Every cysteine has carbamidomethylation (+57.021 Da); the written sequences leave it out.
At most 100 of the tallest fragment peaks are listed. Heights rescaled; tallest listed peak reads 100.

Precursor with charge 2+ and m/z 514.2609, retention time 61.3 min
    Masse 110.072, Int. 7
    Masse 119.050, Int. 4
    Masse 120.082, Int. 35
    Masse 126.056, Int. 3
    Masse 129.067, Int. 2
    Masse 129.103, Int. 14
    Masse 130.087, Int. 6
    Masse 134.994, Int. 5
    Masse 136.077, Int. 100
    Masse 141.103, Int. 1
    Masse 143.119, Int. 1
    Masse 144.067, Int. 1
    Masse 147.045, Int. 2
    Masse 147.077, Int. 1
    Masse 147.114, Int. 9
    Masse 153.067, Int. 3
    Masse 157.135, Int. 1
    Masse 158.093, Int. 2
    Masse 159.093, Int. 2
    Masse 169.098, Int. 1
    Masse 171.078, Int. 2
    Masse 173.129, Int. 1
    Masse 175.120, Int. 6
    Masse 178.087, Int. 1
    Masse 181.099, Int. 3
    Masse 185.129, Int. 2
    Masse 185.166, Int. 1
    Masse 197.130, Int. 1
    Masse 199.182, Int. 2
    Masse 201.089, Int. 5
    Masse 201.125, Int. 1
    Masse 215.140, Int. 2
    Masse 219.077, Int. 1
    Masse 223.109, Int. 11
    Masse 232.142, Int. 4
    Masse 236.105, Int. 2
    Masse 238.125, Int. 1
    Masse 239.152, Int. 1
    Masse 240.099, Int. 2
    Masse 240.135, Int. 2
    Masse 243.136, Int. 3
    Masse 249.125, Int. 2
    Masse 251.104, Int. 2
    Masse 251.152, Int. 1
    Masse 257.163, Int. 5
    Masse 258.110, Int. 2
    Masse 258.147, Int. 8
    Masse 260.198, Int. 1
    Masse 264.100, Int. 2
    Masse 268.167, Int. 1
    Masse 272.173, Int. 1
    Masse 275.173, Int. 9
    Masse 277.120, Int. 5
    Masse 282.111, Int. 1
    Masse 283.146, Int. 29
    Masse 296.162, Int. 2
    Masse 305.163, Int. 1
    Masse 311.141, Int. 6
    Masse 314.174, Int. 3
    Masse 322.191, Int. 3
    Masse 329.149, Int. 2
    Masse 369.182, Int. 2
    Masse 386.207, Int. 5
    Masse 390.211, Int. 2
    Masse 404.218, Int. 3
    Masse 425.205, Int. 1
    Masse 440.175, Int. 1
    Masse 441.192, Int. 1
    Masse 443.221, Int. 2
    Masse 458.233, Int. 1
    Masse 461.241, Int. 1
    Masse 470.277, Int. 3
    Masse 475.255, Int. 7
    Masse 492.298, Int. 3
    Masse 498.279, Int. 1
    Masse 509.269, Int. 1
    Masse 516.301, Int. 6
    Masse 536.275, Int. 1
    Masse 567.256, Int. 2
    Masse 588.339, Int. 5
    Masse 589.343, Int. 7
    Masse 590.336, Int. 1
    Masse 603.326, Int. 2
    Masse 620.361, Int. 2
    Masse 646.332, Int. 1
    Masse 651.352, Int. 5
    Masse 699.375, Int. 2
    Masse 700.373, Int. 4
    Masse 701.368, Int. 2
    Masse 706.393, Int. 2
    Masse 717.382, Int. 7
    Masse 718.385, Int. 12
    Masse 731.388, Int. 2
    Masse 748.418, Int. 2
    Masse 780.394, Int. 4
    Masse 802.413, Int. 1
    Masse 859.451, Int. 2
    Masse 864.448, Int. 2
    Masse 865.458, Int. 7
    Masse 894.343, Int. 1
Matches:
#1 YFELAEQK, probability 99%
Elemental formula: C48H70N10O15
Calculated mass: 1026.5022 Da
Mass error: +4.9 ppm
Bond coverage: 7 of 7
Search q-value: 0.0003
Fragment matches:
mz,ion
147.11,y1
275.17,y2
404.22,y3
475.26,y4
588.34,y5
717.38,y6
864.45,y7
311.14,b2
129.10,y1-18
130.09,y1-17
257.16,y2-18
258.15,y2-17
386.21,y3-18
699.38,y6-18
283.15,a2
157.14,int LA-28
185.13,int LA
201.09,int AE
215.14,int EL-28
240.10,int EQ-18
243.14,int EL
249.13,int FE-28
258.11,int EQ
277.12,int FE
296.16,int ELA-18
314.17,int ELA
329.15,int AEQ
461.24,int FELA
120.08,Imm-F
136.08,Imm-Y

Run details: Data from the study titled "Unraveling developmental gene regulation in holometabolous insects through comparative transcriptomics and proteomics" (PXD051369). organism=Bombyx mori. Experimental condition: material: whole animal; time: egg, freshly laid (white); stage: egg. Proteolytic enzyme: trypsin. Fragmentation was carried out by HCD, with Orbitrap Exploris 480 as the instrument.